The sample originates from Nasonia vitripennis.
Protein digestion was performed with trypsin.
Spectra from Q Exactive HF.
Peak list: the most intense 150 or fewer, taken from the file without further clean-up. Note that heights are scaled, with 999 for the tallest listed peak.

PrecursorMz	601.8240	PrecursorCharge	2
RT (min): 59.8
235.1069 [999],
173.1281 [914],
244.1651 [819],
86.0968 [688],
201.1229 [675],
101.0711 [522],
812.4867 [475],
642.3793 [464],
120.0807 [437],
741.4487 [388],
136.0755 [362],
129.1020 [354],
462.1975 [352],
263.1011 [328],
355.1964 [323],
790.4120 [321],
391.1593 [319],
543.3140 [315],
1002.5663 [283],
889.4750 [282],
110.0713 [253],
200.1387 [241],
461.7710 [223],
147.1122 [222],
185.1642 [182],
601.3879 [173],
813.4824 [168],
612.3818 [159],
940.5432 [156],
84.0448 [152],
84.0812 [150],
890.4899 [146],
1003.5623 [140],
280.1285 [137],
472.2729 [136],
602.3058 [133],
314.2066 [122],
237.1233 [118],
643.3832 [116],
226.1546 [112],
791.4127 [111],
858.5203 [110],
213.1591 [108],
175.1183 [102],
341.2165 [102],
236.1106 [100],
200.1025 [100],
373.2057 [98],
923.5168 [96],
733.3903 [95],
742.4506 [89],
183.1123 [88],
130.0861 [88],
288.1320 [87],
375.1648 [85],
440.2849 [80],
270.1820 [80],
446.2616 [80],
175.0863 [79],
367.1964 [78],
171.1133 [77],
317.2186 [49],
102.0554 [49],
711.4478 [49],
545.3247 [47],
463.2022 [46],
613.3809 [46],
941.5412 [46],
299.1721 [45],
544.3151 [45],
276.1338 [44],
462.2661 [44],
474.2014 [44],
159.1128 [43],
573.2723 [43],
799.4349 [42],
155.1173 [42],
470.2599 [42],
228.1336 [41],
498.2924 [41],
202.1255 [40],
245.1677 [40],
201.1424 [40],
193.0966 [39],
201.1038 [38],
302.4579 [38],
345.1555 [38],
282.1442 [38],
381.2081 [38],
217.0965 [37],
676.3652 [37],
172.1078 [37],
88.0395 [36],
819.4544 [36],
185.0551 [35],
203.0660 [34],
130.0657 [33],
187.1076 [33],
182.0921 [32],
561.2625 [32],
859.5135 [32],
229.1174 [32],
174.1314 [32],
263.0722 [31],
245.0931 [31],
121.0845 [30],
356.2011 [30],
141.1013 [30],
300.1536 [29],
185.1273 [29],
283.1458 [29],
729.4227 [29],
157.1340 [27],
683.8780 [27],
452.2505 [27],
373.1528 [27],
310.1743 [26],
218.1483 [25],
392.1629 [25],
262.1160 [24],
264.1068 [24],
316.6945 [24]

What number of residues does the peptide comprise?
11 residues long.

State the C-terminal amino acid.
Lysine, written K.

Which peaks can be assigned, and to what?
84.0448 imm(E-H2O), 84.0812 imm(K-NH3), 88.0395 a1, 101.0711 imm(Q), 102.0554 imm(E), 120.0807 imm(F), 121.0845 imm(F) isotope, 129.1020 y1-H2O, 130.0861 y1-NH3, 147.1122 y1, 171.1133 internal AV, 172.1078 internal QA-CO, 200.1025 internal QA, 201.1229 internal VE-CO, 202.1255 internal VE-CO isotope, 226.1546 y2-H2O, 229.1174 internal VE, 235.1069 a2, 236.1106 a2 isotope, 244.1651 y2, 245.0931 b2-H2O, 245.1677 y2 isotope, 263.1011 b2, 264.1068 b2 isotope, 270.1820 internal AVV, 276.1338 internal FQ, 282.1442 internal AVE-H2O, 299.1721 internal QAV, 300.1536 internal AVE, 341.2165 internal AVVA, 355.1964 y3-H2O, 356.2011 y3-H2O isotope, 373.1528 b3-H2O, 373.2057 y3, 391.1593 b3, 392.1629 b3 isotope, 461.7710 y9-H2O²⁺, 462.1975 b4, 462.2661 y9-NH3²⁺, 463.2022 b4 isotope, 472.2729 y4, 543.3140 y5, 544.3151 y5 isotope, 561.2625 b5, 642.3793 y6, 643.3832 y6 isotope, 741.4487 y7, 742.4506 y7 isotope, 812.4867 y8, 923.5168 y9-NH3, 940.5432 y9, 941.5412 y9 isotope

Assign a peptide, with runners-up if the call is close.
DFQAVVAVEPK, 99%

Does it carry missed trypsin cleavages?
There are none.

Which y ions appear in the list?
y1, y2, y3, y4, y5, y6, y7, y8 and y9.